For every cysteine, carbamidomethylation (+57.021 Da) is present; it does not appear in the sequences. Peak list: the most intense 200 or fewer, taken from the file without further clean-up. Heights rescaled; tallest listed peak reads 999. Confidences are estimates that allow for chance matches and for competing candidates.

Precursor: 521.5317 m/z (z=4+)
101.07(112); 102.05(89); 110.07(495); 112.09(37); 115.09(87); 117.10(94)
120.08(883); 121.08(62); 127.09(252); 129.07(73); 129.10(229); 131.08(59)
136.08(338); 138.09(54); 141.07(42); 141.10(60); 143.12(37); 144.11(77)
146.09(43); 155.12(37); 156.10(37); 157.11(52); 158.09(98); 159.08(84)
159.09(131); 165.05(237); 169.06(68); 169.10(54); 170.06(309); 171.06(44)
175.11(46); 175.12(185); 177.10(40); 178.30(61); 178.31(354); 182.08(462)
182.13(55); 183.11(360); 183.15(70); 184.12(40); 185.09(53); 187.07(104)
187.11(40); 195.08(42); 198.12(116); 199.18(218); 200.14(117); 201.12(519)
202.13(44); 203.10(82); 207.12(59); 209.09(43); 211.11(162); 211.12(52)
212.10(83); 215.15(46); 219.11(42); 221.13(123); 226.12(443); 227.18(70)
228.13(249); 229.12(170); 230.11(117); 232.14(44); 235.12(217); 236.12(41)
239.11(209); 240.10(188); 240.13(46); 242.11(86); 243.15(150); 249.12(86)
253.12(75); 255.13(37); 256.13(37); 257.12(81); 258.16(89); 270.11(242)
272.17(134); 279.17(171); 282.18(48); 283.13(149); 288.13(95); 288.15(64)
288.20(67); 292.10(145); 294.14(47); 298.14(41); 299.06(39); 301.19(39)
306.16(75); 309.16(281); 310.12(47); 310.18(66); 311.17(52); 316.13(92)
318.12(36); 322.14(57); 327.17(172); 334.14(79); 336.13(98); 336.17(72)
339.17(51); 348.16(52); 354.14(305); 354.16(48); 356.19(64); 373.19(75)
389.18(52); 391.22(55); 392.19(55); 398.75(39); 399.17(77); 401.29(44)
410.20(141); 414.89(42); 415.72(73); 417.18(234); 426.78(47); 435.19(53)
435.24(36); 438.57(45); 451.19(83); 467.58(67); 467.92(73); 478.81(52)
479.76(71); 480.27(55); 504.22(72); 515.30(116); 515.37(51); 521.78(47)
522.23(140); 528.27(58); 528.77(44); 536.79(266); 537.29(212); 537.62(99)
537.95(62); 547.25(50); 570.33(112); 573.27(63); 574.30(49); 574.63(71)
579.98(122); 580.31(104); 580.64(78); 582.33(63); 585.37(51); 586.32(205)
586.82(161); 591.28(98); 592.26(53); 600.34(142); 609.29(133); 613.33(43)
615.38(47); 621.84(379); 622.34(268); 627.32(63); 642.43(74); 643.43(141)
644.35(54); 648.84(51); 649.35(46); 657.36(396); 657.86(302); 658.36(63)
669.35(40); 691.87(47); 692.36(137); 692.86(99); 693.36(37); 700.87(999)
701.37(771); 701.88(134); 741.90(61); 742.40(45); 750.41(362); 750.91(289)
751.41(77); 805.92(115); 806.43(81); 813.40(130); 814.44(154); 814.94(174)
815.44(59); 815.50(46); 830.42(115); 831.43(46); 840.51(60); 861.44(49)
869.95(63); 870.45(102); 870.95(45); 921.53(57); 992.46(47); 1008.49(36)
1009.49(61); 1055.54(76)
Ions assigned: 101.07 imm(Q), 102.05 a1, 112.09 imm(R-NH3), 157.11 y1-H2O, 158.09 y1-NH3, 159.09 imm(W), 175.12 y1, 201.12 a2, 202.13 a2 iso1, 211.11 b2-H2O, 212.10 int(SAA-H2O), 229.12 b2, 230.11 int(SAA), 258.16 y4 2+, 272.17 y2, 310.18 b3-H2O, 356.19 int(VQQ), 391.22 y9 3+, 414.89 y10 3+, 415.72 y6 2+, 438.57 y11 3+, 467.58 y12 3+, 467.92 y12 3+ iso1, 479.76 y7 2+, 480.27 y7 2+ iso1, 515.30 y4, 528.27 y8-NH3 2+, 528.77 y8-NH3 2+ iso1, 536.79 y8 2+, 537.29 y8 2+ iso1, 586.32 y9 2+, 586.82 y9 2+ iso1, 613.33 y10-NH3 2+, 621.84 y10 2+, 622.34 y10 2+ iso1, 627.32 y5-NH3, 644.35 y5, 648.84 y11-NH3 2+, 649.35 y11-NH3 2+ iso1, 657.36 y11 2+, 657.86 y11 2+ iso1, 658.36 y11 2+ iso2, 691.87 y12-H2O 2+, 692.36 y12-NH3 2+, 692.86 y12-NH3 2+ iso1, 693.36 y12-NH3 2+ iso2, 700.87 y12 2+, 701.37 y12 2+ iso1, 701.88 y12 2+ iso2, 741.90 y13-NH3 2+, 742.40 y13-NH3 2+ iso1, 750.41 y13 2+, 750.91 y13 2+ iso1, 751.41 y13 2+ iso2, 805.92 y14-NH3 2+, 806.43 y14-NH3 2+ iso1, 813.40 y6-NH3, 814.44 y14 2+, 814.94 y14 2+ iso1, 815.44 y14 2+ iso2, 830.42 y6, 831.43 y6 iso1, 869.95 y15-NH3 2+, 870.45 y15-NH3 2+ iso1, 870.95 y15-NH3 2+ iso2, 1055.54 y8-NH3
Proposed sequence: EVVQQVSAAVNKWESRPR, 99%
PTMs: none
Mass error: +0.3 ppm
Cleavages seen: 14 of 17
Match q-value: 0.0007
Observed mass: 2082.098 Da

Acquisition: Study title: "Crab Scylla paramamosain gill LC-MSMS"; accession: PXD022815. Source organism: Scylla paramamosain. Cleaved with trypsin. Instrument = Orbitrap Fusion Lumos; fragmentation = HCD.